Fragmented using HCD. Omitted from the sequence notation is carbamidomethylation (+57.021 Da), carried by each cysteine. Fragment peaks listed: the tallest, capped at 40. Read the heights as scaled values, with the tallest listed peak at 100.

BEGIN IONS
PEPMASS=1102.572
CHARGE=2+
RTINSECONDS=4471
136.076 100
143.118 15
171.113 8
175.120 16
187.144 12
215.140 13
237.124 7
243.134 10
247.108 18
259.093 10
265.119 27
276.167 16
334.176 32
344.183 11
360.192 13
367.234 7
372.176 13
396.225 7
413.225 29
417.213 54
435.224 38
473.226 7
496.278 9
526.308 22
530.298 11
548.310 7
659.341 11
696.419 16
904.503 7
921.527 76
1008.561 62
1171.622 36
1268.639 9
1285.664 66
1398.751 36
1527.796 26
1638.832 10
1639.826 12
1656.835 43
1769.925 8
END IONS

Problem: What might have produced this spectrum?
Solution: GLYTIEELNYSPQGILHTR
Match confidence: 0.99

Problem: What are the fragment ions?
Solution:
ion	m/z
imm. Y	136.076
a2	143.118
b2	171.113
y1	175.120
int TI-CO	187.144
int TI	215.140
int YT-CO	237.124
int IE	243.134
int YT-H2O	247.108
int EE	259.093
int YT	265.119
y2	276.167
b3	334.176
int TIE	344.183
int IEE	372.176
int PQGI	396.225
y3	413.225
b4-H2O	417.213
b4	435.224
int TIEE	473.226
y4	526.308
b5-H2O	530.298
b5	548.310
b6-H2O	659.341
y6	696.419
y8-NH3	904.503
y8	921.527
y9	1008.561
y10	1171.622
y11-NH3	1268.639
y11	1285.664
y12	1398.751
y13	1527.796
y14-H2O	1638.832
y14-H2O isotope	1639.826
y14	1656.835
y15	1769.925

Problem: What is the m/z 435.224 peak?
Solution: m/z: 435.224 | Ion: b4 | Description: the first 4 residues (GLYT), charge 1+